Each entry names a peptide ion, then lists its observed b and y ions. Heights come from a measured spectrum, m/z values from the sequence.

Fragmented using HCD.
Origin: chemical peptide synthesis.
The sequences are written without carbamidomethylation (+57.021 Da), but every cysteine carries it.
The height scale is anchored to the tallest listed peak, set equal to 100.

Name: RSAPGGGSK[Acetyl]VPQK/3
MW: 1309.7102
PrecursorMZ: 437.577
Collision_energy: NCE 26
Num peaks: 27
147.1128 15 y1+
186.6157 2 y3++
206.6188 5 b4++
235.1295 8 b5++
263.6403 14 b6++
275.1714 6 y2+
292.1510 5 b7++
315.1775 50 b3+
321.2027 7 y5++
364.7187 10 y6++
372.2242 100 y3+
393.2294 2 y7++
420.7198 2 b9++
469.2518 32 b5+
470.2540 7 b10++
471.2926 31 y4+
498.7773 9 y10++
526.2732 25 b6+
583.2947 31 b7+
641.3981 20 y5+
670.3267 14 b8+
728.4301 12 y6+
785.4516 6 y7+
840.4323 24 b9+
842.4730 6 y8+
899.4945 11 y9+
939.5007 6 b10+

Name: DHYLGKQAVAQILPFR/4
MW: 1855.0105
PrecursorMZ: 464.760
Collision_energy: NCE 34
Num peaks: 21
175.1190 22 y1+
210.1237 10 y3++
253.0931 20 b2+
266.6657 2 y4++
305.1557 4 b8+++
322.1874 5 y2+
416.1565 12 b3+
419.2401 100 y3+
421.7114 2 b7++
457.2299 7 b8++
506.7642 8 b9++
529.2405 6 b4+
532.3242 14 y4+
542.2827 8 b10++
586.2620 2 b5+
606.3120 10 b11++
645.4083 6 y5+
662.8541 1 b12++
913.4526 1 b8+
1012.5211 1 b9+
1083.5582 1 b10+

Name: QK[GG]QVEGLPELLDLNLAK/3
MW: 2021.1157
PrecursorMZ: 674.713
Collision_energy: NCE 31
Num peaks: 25
147.1128 4 y1+
218.1499 6 y2+
331.2340 3 y3+
371.2037 2 b2+
392.7010 3 b6++
445.2769 7 y4+
449.2431 3 b7++
497.7694 2 b8++
499.2623 3 b3+
558.3610 13 y5+
562.2908 4 b9++
563.3293 100 y10++
598.3307 2 b4+
618.8328 2 b10++
619.8714 1 y11++
673.3879 30 y6+
675.3748 3 b11++
727.3734 3 b5+
784.3948 16 b6+
786.4720 36 y7+
897.4789 31 b7+
899.5560 33 y8+
1028.5986 15 y9+
1123.5742 3 b9+
1125.6514 35 y10+

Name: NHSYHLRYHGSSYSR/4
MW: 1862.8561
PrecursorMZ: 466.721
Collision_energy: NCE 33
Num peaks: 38
175.1190 16 y1+
213.1108 2 y3++
252.1091 42 b2+
256.6268 3 y4++
262.1510 37 y2+
300.1428 4 y5++
320.1353 6 b5++
339.1411 5 b3+
397.1830 8 y7++
403.5284 16 b9+++
409.2073 2 y10+++
422.5356 12 b10+++
425.2143 56 y3+
451.5463 6 b11+++
454.7279 8 b7++
454.8936 40 y11+++
478.7147 2 y8++
502.2045 4 b4+
509.2480 13 y12+++
512.2463 100 y4+
536.2596 6 b8++
538.2587 49 y13+++
556.7653 21 y9++
583.9450 11 y14+++
599.2784 51 y5+
604.7891 15 b9++
613.3073 61 y10++
633.2997 4 b10++
639.2634 5 b5+
656.2998 55 y6+
676.8158 2 b11++
681.8367 32 y11++
720.3318 2 b12++
763.3684 5 y12++
793.3588 4 y7+
806.8844 6 y13++
956.4221 3 y8+
1071.5118 2 b8+

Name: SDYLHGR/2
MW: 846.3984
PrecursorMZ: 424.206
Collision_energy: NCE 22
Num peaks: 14
175.1190 17 y1+
203.0663 29 b2+
232.1404 33 y2+
241.6453 8 y4++
323.1770 100 y5++
366.1296 54 b3+
369.1993 92 y3+
380.6905 29 y6++
479.2137 7 b4+
482.2834 61 y4+
616.2725 13 b5+
645.3467 50 y5+
673.2940 3 b6+
760.3737 4 y6+

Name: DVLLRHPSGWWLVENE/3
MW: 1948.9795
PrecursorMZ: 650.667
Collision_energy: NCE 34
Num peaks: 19
148.0604 44 y1+
215.1026 10 b2+
262.1034 49 y2+
328.1867 8 b3+
391.1460 7 y3+
459.7614 3 b8++
488.2722 10 b9++
490.2144 2 y4+
581.3118 57 b10++
597.3719 9 b5+
674.3515 100 b11++
730.8935 67 b12++
734.4308 16 b6+
780.4277 17 b13++
831.4835 1 b7+
844.9490 8 b14++
901.9705 2 b15++
975.5370 4 b9+
1161.6163 7 b10+

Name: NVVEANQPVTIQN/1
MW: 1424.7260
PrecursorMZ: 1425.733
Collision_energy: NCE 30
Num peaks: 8
214.1186 24 b2+
261.1194 24 y2+
313.1870 28 b3+
442.2296 27 b4+
513.2667 35 b5+
627.3097 27 b6+
671.3723 100 y6+
755.3682 56 b7+

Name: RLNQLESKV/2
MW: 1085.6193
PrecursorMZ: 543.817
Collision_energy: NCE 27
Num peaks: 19
118.0863 2 y1+
246.1812 14 y2+
256.6506 1 b4++
270.1924 1 b2+
313.1927 3 b5++
333.2133 34 y3+
377.7140 3 b6++
384.2354 3 b3+
421.2299 2 b7++
462.2558 4 y4+
485.2774 11 b8++
512.2939 13 b4+
575.3399 3 y5+
625.3780 25 b5+
703.3985 1 y6+
754.4206 100 b6+
841.4526 74 b7+
930.5255 1 y8+
969.5476 7 b8+

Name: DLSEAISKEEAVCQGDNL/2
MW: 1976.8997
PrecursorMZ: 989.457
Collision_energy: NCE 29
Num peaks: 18
229.1183 43 b2+
246.1448 23 y2+
316.1503 12 b3+
418.1932 11 y4+
445.1929 15 b4+
516.2300 100 b5+
546.2518 35 y5+
587.2853 7 b11++
629.3141 43 b6+
706.2825 92 y6+
716.3461 21 b7+
805.3509 14 y7+
876.3880 14 y8+
973.4836 25 b9+
1102.5262 42 b10+
1173.5634 33 b11+
1272.6318 45 b12+
1349.6002 12 y12+

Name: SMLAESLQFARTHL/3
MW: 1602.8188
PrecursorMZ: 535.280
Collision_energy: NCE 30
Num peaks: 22
132.1019 89 y1+
219.0798 81 b2+
269.1608 16 y2+
299.1770 6 y5++
332.1638 21 b3+
370.2085 7 y3+
372.7112 2 y6++
403.2010 3 b4+
436.7405 8 y7++
493.2825 10 y8++
526.3096 14 y4+
536.7985 32 y9++
597.3467 27 y5+
601.3198 54 y10++
636.8384 100 y11++
693.3804 88 y12++
744.4152 38 y6+
758.9007 3 y13++
872.4737 36 y7+
985.5578 7 y8+
1072.5898 13 y9+
1201.6324 4 y10+

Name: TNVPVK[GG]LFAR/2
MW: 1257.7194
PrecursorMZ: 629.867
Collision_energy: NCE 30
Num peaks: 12
175.1190 3 y1+
216.0979 74 b2+
246.1561 3 y2+
315.1663 11 b3+
393.2245 4 y3+
472.7874 48 y7++
506.3085 4 y4+
522.3217 8 y8++
748.4464 8 y5+
847.5148 6 y6+
944.5676 100 y7+
1043.6360 7 y8+

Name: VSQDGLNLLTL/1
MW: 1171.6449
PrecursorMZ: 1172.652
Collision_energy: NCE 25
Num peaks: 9
430.1932 3 b4+
487.2147 5 b5+
573.3607 8 y5+
600.2988 17 b6+
714.3417 33 b7+
827.4258 100 b8+
940.5098 82 b9+
986.5517 8 y9+
1041.5575 35 b10+